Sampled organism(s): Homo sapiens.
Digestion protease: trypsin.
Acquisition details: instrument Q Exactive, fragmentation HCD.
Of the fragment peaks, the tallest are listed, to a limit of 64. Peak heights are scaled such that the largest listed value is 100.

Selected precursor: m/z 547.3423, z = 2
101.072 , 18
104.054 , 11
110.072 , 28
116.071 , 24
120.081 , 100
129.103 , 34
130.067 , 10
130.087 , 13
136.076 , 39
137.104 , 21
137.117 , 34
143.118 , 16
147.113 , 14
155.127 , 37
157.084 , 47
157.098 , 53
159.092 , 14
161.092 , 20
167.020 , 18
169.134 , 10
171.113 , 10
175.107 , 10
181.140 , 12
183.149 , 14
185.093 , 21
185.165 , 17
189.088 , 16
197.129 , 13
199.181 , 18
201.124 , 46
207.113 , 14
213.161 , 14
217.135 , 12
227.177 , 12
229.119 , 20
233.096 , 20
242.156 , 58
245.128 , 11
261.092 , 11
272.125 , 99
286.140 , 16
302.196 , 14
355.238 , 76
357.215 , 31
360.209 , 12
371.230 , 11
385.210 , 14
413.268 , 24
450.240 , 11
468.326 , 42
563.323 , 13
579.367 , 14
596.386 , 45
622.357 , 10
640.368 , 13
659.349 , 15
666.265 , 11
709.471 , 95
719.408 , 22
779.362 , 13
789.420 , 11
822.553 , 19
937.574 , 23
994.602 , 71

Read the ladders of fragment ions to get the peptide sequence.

The precursor, m/z 547.3423 with charge state 2+, has neutral mass 1092.670 Da.

y ions: C-terminus first, starting mass water plus a proton (19.018):
y1 155.127: +136.109 = K(+8.01)
y2 242.156: +87.029 = S
y3 355.238: +113.082 = L/I
y4 468.326: +113.088 = L/I
y5 596.386: +128.060 = Q
y6 709.471: +113.085 = L/I
y7 822.553: +113.082 = L/I
y8 937.574: +115.021 = D
y9 994.602: +57.028 = G
End of the y ladder to MH+: 99.08 = V

b ions in order from the N-terminus, measured from a proton (1.007):
b 157.098: +156.091 = tentatively R, or G + V, order unknown
b 272.125: +115.027 = D
b 385.210: +113.085 = L/I

The matching sequence is VGDIIQIISK[Label:13C(6)15N(2)], which has a calculated mass of 1092.663 Da. These steps cannot tell L from I.

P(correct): 0.99
Assignments: 101.072 = imm Q | 129.103 = a2 | 137.117 = y1-H2O | 155.127 = y1 | 157.098 = b2 | 199.181 = int II-CO | 201.124 = int IS | 227.177 = int II | 229.119 = int DI | 242.156 = y2 | 272.125 = b3 | 286.140 = int GDI | 355.238 = y3 | 357.215 = a4 | 385.210 = b4 | 468.326 = y4 | 579.367 = y5-NH3 | 596.386 = y5 | 709.471 = y6 | 822.553 = y7 | 937.574 = y8 | 994.602 = y9